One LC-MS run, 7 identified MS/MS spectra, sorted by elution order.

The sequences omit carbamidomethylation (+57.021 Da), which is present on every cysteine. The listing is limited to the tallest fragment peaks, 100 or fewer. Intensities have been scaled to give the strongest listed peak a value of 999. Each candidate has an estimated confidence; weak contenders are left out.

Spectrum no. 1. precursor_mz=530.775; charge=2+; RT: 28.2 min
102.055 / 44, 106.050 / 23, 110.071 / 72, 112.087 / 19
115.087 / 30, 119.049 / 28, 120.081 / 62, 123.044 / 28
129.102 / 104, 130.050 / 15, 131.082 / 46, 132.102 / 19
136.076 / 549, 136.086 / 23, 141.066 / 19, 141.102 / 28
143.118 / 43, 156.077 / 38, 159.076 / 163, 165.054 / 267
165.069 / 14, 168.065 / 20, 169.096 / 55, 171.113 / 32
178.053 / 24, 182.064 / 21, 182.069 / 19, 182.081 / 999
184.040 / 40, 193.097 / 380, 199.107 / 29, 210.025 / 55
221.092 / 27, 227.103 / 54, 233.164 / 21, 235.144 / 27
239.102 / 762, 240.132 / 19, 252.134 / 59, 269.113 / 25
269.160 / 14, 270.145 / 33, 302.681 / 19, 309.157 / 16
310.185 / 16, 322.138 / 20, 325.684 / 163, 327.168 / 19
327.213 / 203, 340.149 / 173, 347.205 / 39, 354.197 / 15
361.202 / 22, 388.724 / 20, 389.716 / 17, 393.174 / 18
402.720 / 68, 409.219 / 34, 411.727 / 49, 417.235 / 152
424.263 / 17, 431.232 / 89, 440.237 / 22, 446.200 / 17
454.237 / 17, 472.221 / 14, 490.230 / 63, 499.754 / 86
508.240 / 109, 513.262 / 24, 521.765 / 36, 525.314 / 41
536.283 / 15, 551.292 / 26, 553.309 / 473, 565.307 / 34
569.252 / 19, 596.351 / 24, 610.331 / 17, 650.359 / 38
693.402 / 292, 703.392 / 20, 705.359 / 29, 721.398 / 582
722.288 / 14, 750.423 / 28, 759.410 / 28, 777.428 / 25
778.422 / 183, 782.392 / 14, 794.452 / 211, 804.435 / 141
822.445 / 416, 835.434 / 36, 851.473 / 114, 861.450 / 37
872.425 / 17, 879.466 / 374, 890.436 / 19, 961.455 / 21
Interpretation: VARPEPATGY (confidence 0.99)
Assigned peaks: {"182.081": "y1 +Y", "239.102": "y2 +G", "340.149": "y3 +T", "508.240": "y5 +PA", "890.436": "y8 +RPE", "171.113": "b2 +VA", "327.213": "b3 +R", "424.263": "b4 +P", "553.309": "b5 +E", "650.359": "b6 +P", "325.684": "b6 2+", "721.398": "b7 +A", "361.202": "b7 2+", "822.445": "b8 +T", "411.727": "b8 2+", "879.466": "b9 +G", "440.237": "b9 2+", "221.092": "y2-H2O", "322.138": "y3-H2O", "393.174": "y4-H2O", "490.230": "y5-H2O", "872.425": "y8-H2O", "310.185": "b3-NH3", "536.283": "b5-NH3", "703.392": "b7-H2O", "804.435": "b8-H2O", "402.720": "b8-H2O 2+", "861.450": "b9-H2O", "431.232": "b9-H2O 2+", "143.118": "a2", "525.314": "a5", "693.402": "a7", "794.452": "a8", "851.473": "a9", "521.765": "precursor-H2O 2+", "131.082": "internal TG-CO", "141.066": "internal TG-H2O", "141.102": "internal PA-CO", "159.076": "internal TG", "169.096": "internal PA", "199.107": "internal PE-CO", "227.103": "internal PE", "252.134": "internal PAT-H2O", "270.145": "internal PAT", "327.168": "internal PATG", "454.237": "internal ARPE", "102.055": "imm E", "112.087": "imm R-NH3", "136.076": "imm Y"}

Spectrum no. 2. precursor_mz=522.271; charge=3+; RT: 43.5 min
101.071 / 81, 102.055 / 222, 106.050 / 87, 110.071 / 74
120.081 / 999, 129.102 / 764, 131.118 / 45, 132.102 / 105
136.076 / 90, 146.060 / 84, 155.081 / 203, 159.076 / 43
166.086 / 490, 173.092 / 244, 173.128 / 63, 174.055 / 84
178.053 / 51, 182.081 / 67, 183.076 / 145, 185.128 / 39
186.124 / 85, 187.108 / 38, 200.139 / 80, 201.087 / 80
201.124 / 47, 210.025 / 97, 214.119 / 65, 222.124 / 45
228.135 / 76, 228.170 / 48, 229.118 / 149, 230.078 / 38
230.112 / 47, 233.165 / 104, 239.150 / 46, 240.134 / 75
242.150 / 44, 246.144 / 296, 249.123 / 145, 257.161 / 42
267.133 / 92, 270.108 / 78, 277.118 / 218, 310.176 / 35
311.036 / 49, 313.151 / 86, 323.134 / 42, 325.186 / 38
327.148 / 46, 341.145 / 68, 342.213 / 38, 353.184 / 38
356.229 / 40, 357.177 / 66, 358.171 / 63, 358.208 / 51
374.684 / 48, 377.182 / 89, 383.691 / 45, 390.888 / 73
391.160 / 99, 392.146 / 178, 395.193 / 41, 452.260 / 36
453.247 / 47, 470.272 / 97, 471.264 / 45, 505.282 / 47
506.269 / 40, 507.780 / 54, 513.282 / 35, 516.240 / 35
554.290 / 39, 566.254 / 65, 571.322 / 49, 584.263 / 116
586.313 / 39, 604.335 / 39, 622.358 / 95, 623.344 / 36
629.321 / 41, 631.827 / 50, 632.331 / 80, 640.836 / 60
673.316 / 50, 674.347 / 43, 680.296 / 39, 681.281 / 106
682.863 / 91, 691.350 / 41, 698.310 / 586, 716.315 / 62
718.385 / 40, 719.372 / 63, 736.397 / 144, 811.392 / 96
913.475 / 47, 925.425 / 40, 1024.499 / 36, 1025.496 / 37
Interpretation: EASAKDNINVKQTF (confidence 0.99)
Assigned peaks: {"166.086": "y1 +F", "267.133": "y2 +T", "395.193": "y3 +Q", "622.358": "y5 +VK", "736.397": "y6 +N", "682.863": "y12 2+", "718.385": "y13 2+ +A", "201.087": "b2 +EA", "716.315": "b7", "249.123": "y2-H2O", "377.182": "y3-H2O", "505.282": "y4-H2O", "506.269": "y4-NH3", "604.335": "y5-H2O", "719.372": "y6-NH3", "674.347": "y12-NH3 2+", "183.076": "b2-H2O", "270.108": "b3-H2O", "341.145": "b4-H2O", "584.263": "b6-H2O", "698.310": "b7-H2O", "811.392": "b8-H2O", "925.425": "b9-H2O", "1024.499": "b10-H2O", "1025.496": "b10-NH3", "640.836": "b12-H2O 2+", "691.350": "b13-H2O 2+", "102.055": "a1", "173.092": "a2", "159.076": "internal AS", "186.124": "internal NV-CO", "200.139": "internal AK", "214.119": "internal NV", "228.135": "internal NI", "228.170": "internal VK", "230.078": "internal DN", "230.112": "internal QT", "257.161": "internal KQ", "342.213": "internal NVK", "356.229": "internal VKQ", "358.171": "internal KDN", "358.208": "internal KQT", "470.272": "internal NVKQ", "101.071": "imm Q", "120.081": "imm F"}

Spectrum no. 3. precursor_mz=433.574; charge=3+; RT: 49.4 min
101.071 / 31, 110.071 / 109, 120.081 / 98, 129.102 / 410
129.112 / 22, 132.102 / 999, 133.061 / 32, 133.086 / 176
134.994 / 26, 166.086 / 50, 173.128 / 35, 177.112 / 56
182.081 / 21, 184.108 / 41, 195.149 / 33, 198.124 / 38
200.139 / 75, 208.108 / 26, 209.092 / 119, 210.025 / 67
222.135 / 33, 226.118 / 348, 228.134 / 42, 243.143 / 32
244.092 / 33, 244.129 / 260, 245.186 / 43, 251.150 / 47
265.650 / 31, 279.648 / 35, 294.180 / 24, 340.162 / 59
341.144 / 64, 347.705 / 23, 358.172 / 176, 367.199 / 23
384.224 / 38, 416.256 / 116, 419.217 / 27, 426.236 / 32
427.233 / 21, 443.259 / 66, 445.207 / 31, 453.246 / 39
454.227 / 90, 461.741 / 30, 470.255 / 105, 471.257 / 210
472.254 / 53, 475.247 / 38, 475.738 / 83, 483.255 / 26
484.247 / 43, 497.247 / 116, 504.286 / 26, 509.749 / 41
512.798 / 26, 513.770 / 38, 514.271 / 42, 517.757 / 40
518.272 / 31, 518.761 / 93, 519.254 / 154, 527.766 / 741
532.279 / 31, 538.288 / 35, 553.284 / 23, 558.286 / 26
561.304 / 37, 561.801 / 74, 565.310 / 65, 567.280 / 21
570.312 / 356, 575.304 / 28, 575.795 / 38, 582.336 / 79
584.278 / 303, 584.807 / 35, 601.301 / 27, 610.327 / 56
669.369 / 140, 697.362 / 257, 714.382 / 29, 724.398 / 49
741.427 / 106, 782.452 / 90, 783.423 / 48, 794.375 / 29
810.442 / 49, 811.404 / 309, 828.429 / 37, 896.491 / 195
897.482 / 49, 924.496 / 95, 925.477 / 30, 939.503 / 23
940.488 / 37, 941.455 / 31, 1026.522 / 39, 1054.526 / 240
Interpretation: DKNISPRENIL (confidence 0.99)
Assigned peaks: {"132.102": "y1 +L", "245.186": "y2 +I", "741.427": "y6", "244.129": "b2 +DK", "358.172": "b3 +N", "471.257": "b4 +I", "558.286": "b5 +S", "279.648": "b5 2+", "940.488": "b8 +PRE", "1054.526": "b9 +N", "527.766": "b9 2+", "470.255": "y4-H2O", "724.398": "y6-NH3", "810.442": "y7-H2O", "226.118": "b2-H2O", "340.162": "b3-H2O", "341.144": "b3-NH3", "453.246": "b4-H2O", "454.227": "b4-NH3", "461.741": "b8-H2O 2+", "518.761": "b9-H2O 2+", "519.254": "b9-NH3 2+", "575.304": "b10-H2O 2+", "575.795": "b10-NH3 2+", "443.259": "a4", "200.139": "internal NI-CO", "228.134": "internal NI", "243.143": "internal KN", "244.092": "internal EN", "497.247": "internal PREN", "610.327": "internal PRENI", "129.112": "imm R"}

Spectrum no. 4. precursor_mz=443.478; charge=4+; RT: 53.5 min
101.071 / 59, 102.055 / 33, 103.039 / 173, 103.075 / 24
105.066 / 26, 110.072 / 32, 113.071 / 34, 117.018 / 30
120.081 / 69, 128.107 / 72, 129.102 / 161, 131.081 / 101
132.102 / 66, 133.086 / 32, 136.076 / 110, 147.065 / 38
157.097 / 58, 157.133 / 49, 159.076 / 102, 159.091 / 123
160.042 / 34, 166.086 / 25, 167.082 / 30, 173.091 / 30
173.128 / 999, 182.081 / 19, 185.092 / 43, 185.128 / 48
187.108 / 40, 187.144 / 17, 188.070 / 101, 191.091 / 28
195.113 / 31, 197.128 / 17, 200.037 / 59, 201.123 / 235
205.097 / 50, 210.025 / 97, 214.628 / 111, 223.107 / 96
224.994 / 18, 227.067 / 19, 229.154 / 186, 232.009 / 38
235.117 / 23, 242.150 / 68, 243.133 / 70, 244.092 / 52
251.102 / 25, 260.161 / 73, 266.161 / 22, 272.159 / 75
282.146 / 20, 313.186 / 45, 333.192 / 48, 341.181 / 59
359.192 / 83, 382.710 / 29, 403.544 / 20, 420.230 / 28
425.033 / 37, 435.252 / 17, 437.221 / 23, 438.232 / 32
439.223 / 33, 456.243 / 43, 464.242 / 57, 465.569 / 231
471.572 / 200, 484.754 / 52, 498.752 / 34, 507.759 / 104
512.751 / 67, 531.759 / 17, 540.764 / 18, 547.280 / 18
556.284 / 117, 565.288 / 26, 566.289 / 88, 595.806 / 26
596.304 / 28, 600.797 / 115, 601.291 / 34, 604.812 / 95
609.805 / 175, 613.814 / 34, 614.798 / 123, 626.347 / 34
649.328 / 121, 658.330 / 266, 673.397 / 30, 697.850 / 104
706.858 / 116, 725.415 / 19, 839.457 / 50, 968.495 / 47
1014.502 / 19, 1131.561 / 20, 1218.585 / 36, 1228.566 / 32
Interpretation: SIASPPSYENVRHKW (confidence 0.99)
Assigned peaks: {"205.097": "y1 +W", "333.192": "y2 +K", "626.347": "y4 +RH", "725.415": "y5 +V", "839.457": "y6 +N", "420.230": "y6 2+", "968.495": "y7 +E", "484.754": "y7 2+", "1131.561": "y8 +Y", "566.289": "y8 2+", "1218.585": "y9 +S", "609.805": "y9 2+", "658.330": "y10 2+ +P", "439.223": "y10 3+", "706.858": "y11 2+ +P", "471.572": "y11 3+", "201.123": "b2 +SI", "272.159": "b3 +A", "359.192": "b4 +S", "456.243": "b5 +P", "600.797": "y9-H2O 2+", "601.291": "y9-NH3 2+", "649.328": "y10-H2O 2+", "697.850": "y11-H2O 2+", "341.181": "b4-H2O", "438.232": "b5-H2O", "173.128": "a2", "131.081": "internal AS-CO", "157.097": "internal SP-CO", "157.133": "internal IA-CO", "159.076": "internal AS", "167.082": "internal SP-H2O", "185.092": "internal SP", "185.128": "internal IA", "195.113": "internal PP", "223.107": "internal SY-CO", "244.092": "internal EN", "251.102": "internal SY", "266.161": "internal HK", "282.146": "internal SPP", "102.055": "imm E", "110.072": "imm H", "136.076": "imm Y", "159.091": "imm W"}

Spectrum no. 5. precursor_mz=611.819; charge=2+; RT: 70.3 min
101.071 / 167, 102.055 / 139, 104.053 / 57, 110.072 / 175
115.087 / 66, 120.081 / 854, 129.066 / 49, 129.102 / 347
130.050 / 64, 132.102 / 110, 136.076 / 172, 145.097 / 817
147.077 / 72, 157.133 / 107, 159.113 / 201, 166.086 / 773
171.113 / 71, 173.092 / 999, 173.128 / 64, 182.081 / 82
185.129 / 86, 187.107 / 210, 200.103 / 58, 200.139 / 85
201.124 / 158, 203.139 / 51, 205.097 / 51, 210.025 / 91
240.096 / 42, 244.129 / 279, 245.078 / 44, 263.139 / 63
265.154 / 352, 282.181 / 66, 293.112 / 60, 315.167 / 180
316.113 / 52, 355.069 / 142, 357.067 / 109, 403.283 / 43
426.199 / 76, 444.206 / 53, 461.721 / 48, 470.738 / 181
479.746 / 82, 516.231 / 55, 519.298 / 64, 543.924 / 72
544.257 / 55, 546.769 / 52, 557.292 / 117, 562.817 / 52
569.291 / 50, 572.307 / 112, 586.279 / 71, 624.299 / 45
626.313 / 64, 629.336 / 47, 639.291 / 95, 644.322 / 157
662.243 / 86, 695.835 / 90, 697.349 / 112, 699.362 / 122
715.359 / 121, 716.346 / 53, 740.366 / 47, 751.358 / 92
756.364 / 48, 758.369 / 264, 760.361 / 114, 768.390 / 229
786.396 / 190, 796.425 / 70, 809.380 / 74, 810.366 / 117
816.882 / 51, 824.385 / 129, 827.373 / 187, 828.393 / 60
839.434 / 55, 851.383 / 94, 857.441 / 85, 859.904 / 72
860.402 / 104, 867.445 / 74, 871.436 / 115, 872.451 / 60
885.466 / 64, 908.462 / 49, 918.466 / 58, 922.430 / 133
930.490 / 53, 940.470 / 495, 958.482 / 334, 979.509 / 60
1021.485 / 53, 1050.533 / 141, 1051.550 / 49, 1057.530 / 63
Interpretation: TAAAKEGELSVF (confidence 0.99)
Assigned peaks: {"166.086": "y1 +F", "265.154": "y2 +V", "908.462": "y8", "979.509": "y9 +A", "173.092": "b2 +TA", "244.129": "b3 +A", "315.167": "b4 +A", "572.307": "b6 +KE", "758.369": "b8 +GE", "958.482": "b10 +LS", "479.746": "b10 2+", "740.366": "b8-H2O", "940.470": "b10-H2O", "470.738": "b10-H2O 2+", "145.097": "a2", "930.490": "a10", "159.113": "internal SV-CO", "173.128": "internal LS-CO", "187.107": "internal SV", "200.139": "internal AK", "201.124": "internal LS", "316.113": "internal EGE", "444.206": "internal KEGE", "102.055": "imm E", "120.081": "imm F"}

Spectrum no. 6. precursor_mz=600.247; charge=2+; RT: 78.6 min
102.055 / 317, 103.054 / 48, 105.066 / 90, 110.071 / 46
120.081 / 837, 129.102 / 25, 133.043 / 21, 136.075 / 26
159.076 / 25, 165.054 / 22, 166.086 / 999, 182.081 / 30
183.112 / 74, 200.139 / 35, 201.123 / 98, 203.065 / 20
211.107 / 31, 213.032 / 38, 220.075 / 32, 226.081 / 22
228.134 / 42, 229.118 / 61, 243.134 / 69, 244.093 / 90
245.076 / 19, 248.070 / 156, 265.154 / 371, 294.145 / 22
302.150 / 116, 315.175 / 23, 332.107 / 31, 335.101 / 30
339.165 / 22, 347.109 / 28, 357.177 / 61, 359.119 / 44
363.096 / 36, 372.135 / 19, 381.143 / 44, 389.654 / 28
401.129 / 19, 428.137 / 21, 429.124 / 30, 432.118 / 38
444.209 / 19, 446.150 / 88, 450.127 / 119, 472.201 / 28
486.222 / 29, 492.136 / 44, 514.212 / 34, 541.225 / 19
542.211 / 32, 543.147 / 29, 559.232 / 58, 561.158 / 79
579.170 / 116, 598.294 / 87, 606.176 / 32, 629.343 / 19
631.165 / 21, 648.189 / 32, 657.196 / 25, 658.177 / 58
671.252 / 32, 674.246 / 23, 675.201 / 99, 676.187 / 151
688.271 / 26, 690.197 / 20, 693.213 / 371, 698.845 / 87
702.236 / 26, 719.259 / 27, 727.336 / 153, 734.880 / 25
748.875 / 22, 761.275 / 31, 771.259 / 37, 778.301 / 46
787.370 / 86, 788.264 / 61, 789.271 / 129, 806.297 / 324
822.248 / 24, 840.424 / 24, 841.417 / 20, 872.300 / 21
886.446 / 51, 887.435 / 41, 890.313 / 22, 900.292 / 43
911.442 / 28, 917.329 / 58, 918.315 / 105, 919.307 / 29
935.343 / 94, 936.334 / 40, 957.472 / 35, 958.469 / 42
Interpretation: SCSDENIEVF (confidence 0.99)
Assigned peaks: {"166.086": "y1 +F", "265.154": "y2 +V", "248.070": "b2 +SC", "335.101": "b3 +S", "450.127": "b4 +D", "579.170": "b5 +E", "693.213": "b6 +N", "806.297": "b7 +I", "935.343": "b8 +E", "432.118": "b4-H2O", "561.158": "b5-H2O", "675.201": "b6-H2O", "676.187": "b6-NH3", "789.271": "b7-NH3", "917.329": "b8-H2O", "918.315": "b8-NH3", "220.075": "a2", "778.301": "a7", "200.139": "internal NI-CO", "201.123": "internal EV-CO", "203.065": "internal SD", "211.107": "internal EV-H2O", "226.081": "internal EN-H2O", "228.134": "internal NI", "229.118": "internal EV", "243.134": "internal IE", "244.093": "internal EN", "245.076": "internal DE", "332.107": "internal SDE", "339.165": "internal ENI-H2O", "357.177": "internal ENI", "359.119": "internal DEN", "363.096": "internal CSD", "446.150": "internal SDEN", "472.201": "internal DENI", "486.222": "internal ENIE", "492.136": "internal CSDE", "102.055": "imm E", "120.081": "imm F", "133.043": "imm C(cam)"}

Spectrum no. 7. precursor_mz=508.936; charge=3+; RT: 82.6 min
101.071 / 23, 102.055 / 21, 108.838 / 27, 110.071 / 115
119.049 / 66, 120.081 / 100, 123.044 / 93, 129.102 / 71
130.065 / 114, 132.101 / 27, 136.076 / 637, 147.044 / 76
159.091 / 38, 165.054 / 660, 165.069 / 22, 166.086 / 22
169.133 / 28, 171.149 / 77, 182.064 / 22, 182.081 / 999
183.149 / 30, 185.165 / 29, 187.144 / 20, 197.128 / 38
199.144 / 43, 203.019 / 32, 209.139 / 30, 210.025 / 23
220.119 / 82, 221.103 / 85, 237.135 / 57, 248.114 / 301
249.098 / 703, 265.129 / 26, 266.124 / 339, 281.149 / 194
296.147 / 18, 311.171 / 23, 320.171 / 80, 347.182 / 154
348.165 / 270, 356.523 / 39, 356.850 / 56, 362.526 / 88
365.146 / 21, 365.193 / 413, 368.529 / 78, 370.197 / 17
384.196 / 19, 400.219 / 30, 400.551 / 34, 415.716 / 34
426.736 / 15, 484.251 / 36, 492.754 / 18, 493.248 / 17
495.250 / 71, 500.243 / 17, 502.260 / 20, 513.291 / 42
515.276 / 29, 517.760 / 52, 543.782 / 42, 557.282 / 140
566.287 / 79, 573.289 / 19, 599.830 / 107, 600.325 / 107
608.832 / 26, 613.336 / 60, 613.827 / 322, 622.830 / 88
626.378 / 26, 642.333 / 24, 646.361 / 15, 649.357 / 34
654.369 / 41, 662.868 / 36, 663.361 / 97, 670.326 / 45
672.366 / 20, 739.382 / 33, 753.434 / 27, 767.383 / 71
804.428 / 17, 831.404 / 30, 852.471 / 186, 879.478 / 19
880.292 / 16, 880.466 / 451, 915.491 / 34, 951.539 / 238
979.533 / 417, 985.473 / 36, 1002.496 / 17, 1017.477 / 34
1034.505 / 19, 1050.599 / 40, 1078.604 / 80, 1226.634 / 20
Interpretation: QHVPETRWPIVY (confidence 0.99)
Assigned peaks: {"182.081": "y1 +Y", "281.149": "y2 +V", "266.124": "b2 +QH", "365.193": "b3 +V", "296.147": "b5 2+ +PE", "1034.505": "b8 +TRW", "517.760": "b8 2+", "566.287": "b9 2+ +P", "622.830": "b10 2+ +I", "672.366": "b11 2+ +V", "248.114": "b2-H2O", "249.098": "b2-NH3", "347.182": "b3-H2O", "348.165": "b3-NH3", "831.404": "b7-NH3", "415.716": "b7-H2O 2+", "557.282": "b9-H2O 2+", "1226.634": "b10-H2O", "613.827": "b10-H2O 2+", "663.361": "b11-H2O 2+", "101.071": "a1", "169.133": "internal VP-CO", "197.128": "internal VP", "209.139": "internal HV-CO", "237.135": "internal HV", "484.251": "internal PETR", "670.326": "internal PETRW", "767.383": "internal PETRWP", "102.055": "imm E", "110.071": "imm H", "136.076": "imm Y", "159.091": "imm W"}

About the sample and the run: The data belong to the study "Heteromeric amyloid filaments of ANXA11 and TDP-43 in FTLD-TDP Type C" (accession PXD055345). The sample originates from Homo sapiens. Sarkosyl-insoluble filaments, HFIP disassembly, urea, reduction/alkylation, chymotrypsin digestion, STAGE-tip fractionation (5-60% MeCN), nanoLC C18, Q Exactive Plus, DDA top15. Experimental condition: material: prefrontal cortex, sarkosyl-insoluble filament extract; clinical group: FTLD-TDP type C; extract: sarkosyl-insoluble, chymotrypsin digest; fraction: 1. Proteolytic enzyme: chymotrypsin. MS/MS on Q Exactive Plus, fragmentation by HCD.